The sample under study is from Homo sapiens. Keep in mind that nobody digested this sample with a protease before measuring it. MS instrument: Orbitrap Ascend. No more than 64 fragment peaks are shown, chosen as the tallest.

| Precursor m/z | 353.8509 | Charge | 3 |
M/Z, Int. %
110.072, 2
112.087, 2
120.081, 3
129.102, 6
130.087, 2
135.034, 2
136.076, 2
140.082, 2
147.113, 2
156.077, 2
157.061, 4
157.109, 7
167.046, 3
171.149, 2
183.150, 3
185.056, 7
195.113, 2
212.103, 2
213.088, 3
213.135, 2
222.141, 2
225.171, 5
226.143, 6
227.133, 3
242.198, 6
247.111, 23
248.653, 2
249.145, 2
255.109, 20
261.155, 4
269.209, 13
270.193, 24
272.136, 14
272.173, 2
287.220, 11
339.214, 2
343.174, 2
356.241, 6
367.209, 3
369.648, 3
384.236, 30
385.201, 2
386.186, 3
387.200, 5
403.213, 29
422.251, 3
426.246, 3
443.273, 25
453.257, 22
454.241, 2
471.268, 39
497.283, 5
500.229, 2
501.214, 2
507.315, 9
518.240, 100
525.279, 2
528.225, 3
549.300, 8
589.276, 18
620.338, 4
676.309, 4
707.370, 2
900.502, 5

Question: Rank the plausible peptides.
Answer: RLNSAPDMR, probable or RLNSADPMR, outside chance
Two adjacent residues could be the other way round.

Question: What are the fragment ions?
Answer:
112.087,immonium R-NH3
157.109,y1-H2O
213.088,int PD
227.133,b4-H2O^2
242.198,a2
270.193,b2
356.241,a3
367.209,b3-NH3
384.236,b3
443.273,a4
453.257,b4-H2O
454.241,b4-NH3
471.268,b4
500.229,y4-H2O
501.214,y4-NH3
518.240,y4
525.279,b5-NH3
589.276,y5
676.309,y6

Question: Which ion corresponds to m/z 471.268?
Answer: m/z 471.268: b4, the first 4 residues (RLNS), charge 1+.

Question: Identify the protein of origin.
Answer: Protein FAM200A (FAM200A, Q8TCP9), residues 543 to 551.